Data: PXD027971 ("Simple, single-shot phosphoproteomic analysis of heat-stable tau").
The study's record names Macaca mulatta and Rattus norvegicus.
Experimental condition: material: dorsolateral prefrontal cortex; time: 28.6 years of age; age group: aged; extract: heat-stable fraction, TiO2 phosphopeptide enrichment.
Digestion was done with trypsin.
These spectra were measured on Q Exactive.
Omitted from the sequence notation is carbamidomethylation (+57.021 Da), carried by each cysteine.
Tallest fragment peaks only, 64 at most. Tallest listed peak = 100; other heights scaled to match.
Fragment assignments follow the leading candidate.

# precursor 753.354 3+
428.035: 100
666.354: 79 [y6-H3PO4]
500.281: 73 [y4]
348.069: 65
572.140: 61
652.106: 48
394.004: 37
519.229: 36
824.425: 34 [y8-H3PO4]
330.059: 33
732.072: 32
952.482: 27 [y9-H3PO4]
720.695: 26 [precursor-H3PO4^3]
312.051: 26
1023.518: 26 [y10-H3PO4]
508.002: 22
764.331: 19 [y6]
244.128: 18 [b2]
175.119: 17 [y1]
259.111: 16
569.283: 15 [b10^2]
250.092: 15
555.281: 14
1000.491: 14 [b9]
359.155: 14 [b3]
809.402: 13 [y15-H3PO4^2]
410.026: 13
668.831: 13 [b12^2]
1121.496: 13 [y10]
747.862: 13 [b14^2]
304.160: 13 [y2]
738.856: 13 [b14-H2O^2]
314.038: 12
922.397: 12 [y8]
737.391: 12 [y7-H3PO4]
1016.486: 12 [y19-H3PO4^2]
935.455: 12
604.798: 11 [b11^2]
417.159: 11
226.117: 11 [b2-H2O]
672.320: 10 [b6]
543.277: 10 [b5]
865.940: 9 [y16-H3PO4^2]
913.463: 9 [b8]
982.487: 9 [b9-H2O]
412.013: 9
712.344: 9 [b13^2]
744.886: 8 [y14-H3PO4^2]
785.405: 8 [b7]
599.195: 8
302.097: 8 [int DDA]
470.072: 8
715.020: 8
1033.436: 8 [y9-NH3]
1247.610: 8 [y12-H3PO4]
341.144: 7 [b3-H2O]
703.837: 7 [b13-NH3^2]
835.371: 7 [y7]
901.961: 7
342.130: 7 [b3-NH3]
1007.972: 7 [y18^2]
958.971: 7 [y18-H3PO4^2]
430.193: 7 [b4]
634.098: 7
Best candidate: KDDALELQSHAQSAPS(ph)PVER [99%]
Modified residues: phosphorylation on S16; Chemical formula: C91H149N28O37P; Calculated mass: 2257.0376 Da; Cleavages seen: 16 of 19; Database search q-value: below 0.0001; Neutral mass: 2257.040 Da; Order not shown by the fragments: K1-D2, P15-S16, P17-V18